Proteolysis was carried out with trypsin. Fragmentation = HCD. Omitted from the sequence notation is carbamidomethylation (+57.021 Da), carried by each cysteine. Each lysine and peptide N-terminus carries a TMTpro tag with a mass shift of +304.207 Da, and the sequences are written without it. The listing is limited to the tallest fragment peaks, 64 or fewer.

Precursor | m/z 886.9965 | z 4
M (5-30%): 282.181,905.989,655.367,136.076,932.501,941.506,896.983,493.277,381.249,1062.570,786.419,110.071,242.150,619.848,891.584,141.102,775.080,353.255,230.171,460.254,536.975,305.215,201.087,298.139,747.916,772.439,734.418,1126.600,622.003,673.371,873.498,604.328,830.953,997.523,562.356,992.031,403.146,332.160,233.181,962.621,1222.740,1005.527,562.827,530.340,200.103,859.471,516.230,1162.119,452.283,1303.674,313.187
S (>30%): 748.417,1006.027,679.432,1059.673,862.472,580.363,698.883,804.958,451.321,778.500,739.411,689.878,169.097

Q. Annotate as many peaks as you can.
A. 136.076: imm Y, 141.102: int PA-CO, 169.097: int PA, 200.103: int QA, 201.087: int AE, 242.150: int LQ, 282.181: int PAL, 305.215: cleaved tag, 313.187: int LQA, 332.160: int AYP, 381.249: int PALV, 403.146: int DSAE, 451.321: y1, 530.340: y7^2, 562.356: y2-H2O, 562.827: b4^2, 580.363: y2, 619.848: b5^2, 655.367: b6^2, 679.432: y3, 689.878: b7-H2O^2, 698.883: b7^2, 739.411: b8-H2O^2, 748.417: b8^2, 778.500: y4, 804.958: b9^2, 862.472: b10^2, 891.584: y5, 896.983: b11-H2O^2, 905.989: b11^2, 932.501: b12-H2O^2, 941.506: b12^2, 962.621: y6, 997.523: b13-NH3^2, 1006.027: b13^2, 1059.673: y7, 1062.570: b14^2, 1126.600: b15^2, 1162.119: b16^2, 1222.740: y8

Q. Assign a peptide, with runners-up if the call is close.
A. KEEENASVIDSAELQAYPALVVEK (firm, 99%)

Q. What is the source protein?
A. DNA-dependent protein kinase catalytic subunit (PRKDC, P78527), residues 3426 to 3449.